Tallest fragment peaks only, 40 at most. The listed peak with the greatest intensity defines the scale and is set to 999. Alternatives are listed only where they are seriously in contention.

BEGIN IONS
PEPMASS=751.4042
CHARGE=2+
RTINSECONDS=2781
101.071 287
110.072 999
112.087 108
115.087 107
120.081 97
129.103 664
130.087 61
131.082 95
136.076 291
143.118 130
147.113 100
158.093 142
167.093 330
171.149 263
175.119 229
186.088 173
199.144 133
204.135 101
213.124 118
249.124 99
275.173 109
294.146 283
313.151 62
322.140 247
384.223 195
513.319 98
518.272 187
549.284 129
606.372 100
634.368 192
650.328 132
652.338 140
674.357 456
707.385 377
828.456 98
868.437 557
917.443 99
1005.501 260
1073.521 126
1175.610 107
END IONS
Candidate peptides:
- VVQGLHH[+57.0215]GVSQAGR | likely
Fragment annotation: 101.071 -> imm(Q); 110.072 -> imm(H); 112.087 -> imm(R-NH3); 158.093 -> y1-NH3; 171.149 -> a2; 175.119 -> y1; 186.088 -> int. QG; 199.144 -> b2; 384.223 -> b4; 518.272 -> y5; 606.372 -> a6; 634.368 -> b6; 652.338 -> y12++; 674.357 -> y7; 828.456 -> b7; 868.437 -> y8; 1005.501 -> y9; 1175.610 -> y11

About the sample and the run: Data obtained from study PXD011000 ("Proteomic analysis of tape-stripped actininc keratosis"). Material from Homo sapiens was analysed. Experimental condition: material: skin stratum corneum (tape strip); clinical group: actinic keratosis lesion. The peptides come from proteins digested with trypsin. Spectra were acquired by HCD fragmentation; the instrument was Q Exactive.